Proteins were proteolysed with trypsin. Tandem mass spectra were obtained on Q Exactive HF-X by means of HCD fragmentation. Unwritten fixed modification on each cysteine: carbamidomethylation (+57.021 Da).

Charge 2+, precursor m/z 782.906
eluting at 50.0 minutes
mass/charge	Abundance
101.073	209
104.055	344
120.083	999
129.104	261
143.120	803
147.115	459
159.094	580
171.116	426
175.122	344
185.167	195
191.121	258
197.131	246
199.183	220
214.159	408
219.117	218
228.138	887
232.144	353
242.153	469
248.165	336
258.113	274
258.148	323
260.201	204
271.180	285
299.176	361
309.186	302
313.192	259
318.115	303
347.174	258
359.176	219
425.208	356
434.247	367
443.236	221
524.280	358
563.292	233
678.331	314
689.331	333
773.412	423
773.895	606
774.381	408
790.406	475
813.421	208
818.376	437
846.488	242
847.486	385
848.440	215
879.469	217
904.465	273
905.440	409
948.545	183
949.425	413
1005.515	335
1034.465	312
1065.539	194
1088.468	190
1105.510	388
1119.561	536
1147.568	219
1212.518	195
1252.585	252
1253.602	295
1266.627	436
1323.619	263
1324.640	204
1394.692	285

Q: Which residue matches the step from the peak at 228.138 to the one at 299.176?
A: The gap comes to 71.038. The residue that fits is alanine (A), residue mass 71.037.

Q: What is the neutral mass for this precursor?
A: 1563.797 Da [(m/z − 1.00728) × 2].

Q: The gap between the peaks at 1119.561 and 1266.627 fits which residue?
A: Taking the difference yields 147.066, in agreement with phenylalanine (F), residue mass 147.068.

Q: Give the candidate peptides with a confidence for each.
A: AVGAFNTNNLEWTK 99%

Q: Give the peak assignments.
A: [(120.083, "imm(F)"), (129.104, "y1-H2O"), (143.120, "a2"), (147.115, "y1"), (159.094, "imm(W)"), (171.116, "b2"), (191.121, "internal-AF-CO"), (219.117, "internal-AF"), (228.138, "b3"), (248.165, "y2"), (271.180, "a4"), (299.176, "b4"), (434.247, "y3"), (563.292, "y4"), (689.331, "y12-NH3 2+"), (773.895, "parent-H2O 2+"), (904.465, "y7"), (1005.515, "y8"), (1119.561, "y9"), (1266.627, "y10"), (1394.692, "y12")]

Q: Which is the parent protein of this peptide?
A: Class II fructose-1,6-bisphosphate aldolase (fba, A0AB35G136, Leuconostoc gelidum), residues 19 to 32; the same sequence is also encoded elsewhere (other genes: 4).

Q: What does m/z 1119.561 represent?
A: The ion y9 accounts for m/z 1119.561: the last 9 residues (NTNNLEWTK), charge 1+.

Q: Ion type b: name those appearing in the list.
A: b2, b3 and b4.

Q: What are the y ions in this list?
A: y1, y2, y3, y4, y7, y8, y9, y10 and y12.